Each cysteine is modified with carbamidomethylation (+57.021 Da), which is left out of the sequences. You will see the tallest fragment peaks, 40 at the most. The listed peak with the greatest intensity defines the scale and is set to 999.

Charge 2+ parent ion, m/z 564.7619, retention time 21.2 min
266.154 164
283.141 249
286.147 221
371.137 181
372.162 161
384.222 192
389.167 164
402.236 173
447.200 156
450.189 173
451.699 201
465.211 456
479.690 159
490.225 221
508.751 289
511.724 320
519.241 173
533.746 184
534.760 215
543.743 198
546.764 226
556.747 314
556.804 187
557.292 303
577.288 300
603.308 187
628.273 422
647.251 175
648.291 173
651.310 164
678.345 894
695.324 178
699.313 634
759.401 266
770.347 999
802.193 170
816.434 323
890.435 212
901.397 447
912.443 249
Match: LNMAAYCASK (confident)
PTMs: only the fixed ones
Chemical formula: C47H77N13O15S2
Monoisotopic mass: 1127.5104 Da
Explained intensity: 24%
Bond coverage: 4 of 9
Protein match: 2,3-dihydro-2,3-dihydroxybenzoate dehydrogenase (entA, F8WJT0)
Protein positions: 149-158
Organism: Brucella abortus
Observed mass: 1127.509 Da
Fragment ions:
447.200	y4-H2O
465.211	y4
628.273	y5
699.313	y6
770.347	y7

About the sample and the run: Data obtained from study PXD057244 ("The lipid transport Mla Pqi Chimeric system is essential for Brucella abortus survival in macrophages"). Sample organism: Brucella abortus. Recorded for this sample: material: cell lysate; extract: Strep-tag affinity pull-down of MpcA (MagStrep XT beads). Digestion protease: trypsin. Instrument for these spectra: timsTOF Pro.